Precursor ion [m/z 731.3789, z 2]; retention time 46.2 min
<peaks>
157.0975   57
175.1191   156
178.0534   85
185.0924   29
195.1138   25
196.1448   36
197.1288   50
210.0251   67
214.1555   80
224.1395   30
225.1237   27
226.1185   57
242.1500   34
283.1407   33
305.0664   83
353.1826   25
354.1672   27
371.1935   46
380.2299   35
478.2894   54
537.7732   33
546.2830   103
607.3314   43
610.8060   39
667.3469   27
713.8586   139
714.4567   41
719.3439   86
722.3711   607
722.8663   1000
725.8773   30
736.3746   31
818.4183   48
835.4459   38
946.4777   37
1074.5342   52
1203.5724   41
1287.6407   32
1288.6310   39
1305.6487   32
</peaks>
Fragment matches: 175.1191 = y1, 478.2894 = y3, 607.3314 = y4, 736.3746 = y5, 835.4459 = y6, 546.2830 = y8²⁺, 610.8060 = y9²⁺, 667.3469 = y10²⁺, 242.1500 = b2, 371.1935 = b3, 1287.6407 = b10, 719.3439 = y5-NH3, 818.4183 = y6-NH3, 946.4777 = y7-NH3, 1074.5342 = y8-NH3, 537.7732 = y8-NH3²⁺, 1203.5724 = y9-NH3, 224.1395 = b2-H2O, 225.1237 = b2-NH3, 353.1826 = b3-H2O, 354.1672 = b3-NH3, 214.1555 = a2, 722.3711 = precursor-H2O²⁺, 722.8663 = precursor-NH3²⁺
Best hit: QLEQQVEEFRR (very high, 99%)
Modified residues: none | Theoretical neutral mass: 1460.7372 Da | Precursor error: +4.1 ppm | Share of listed intensity explained: 76% | Neutral mass: 1460.743 Da

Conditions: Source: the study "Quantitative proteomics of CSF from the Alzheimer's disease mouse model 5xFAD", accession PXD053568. The sample under study is from Mus musculus. Recorded for this sample: material: cerebrospinal fluid. Digestion protease: trypsin. Instrument = Q Exactive HF; fragmentation = HCD.